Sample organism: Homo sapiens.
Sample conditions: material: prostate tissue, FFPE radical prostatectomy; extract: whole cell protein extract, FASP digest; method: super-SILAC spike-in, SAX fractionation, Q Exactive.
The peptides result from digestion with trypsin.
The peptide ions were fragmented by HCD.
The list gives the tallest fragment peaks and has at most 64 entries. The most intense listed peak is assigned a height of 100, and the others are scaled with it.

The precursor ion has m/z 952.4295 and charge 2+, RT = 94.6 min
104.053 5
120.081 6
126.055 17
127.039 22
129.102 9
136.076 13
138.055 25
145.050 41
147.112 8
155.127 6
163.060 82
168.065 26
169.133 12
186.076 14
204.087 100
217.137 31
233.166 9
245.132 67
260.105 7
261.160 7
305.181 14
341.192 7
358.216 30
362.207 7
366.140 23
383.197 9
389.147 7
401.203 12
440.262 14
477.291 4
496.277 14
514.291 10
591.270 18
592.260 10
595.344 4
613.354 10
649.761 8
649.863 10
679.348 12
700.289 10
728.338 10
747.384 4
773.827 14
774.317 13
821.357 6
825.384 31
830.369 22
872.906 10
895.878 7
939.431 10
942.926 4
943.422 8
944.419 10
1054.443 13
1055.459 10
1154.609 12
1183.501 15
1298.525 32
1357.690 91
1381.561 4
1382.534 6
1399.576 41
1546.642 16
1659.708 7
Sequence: IMLFTN(+0.98)EDNPHGNDSAK
Estimated confidence: 99%
Mods: deamidation on N6
Molecular formula: C80H122N22O30S
Calculated monoisotopic mass: 1902.8418 Da
Precursor error: +1.4 ppm
Cleavages seen: 13 of 16
Protein match: X-ray repair cross-complementing protein 6 (XRCC6, P12956)
Protein positions: 166-182
Taxon: Homo sapiens
Order not shown by the fragments: G12-D14, S15-A16
Fragment assignments: {"M immonium": 104.05, "F immonium": 120.08, "y1-18": 129.10, "y1": 147.11, "a2": 217.14, "b2": 245.13, "y3": 305.18, "b3": 358.22, "internal-LFT": 362.21, "y6": 591.27, "y11^2+": 592.26, "y12^2+": 649.76, "y13^2+": 700.29, "y7": 728.34, "y14^2+": 773.83, "y15-18^2+": 821.36, "y8": 825.38, "y15^2+": 830.37, "y16^2+": 895.88, "y9": 939.43, "parent-18^2+": 943.42, "y10": 1054.44, "y11": 1183.50, "y12": 1298.53, "y13-18": 1381.56, "y13-17": 1382.53, "y13": 1399.58, "y14": 1546.64, "y15": 1659.71}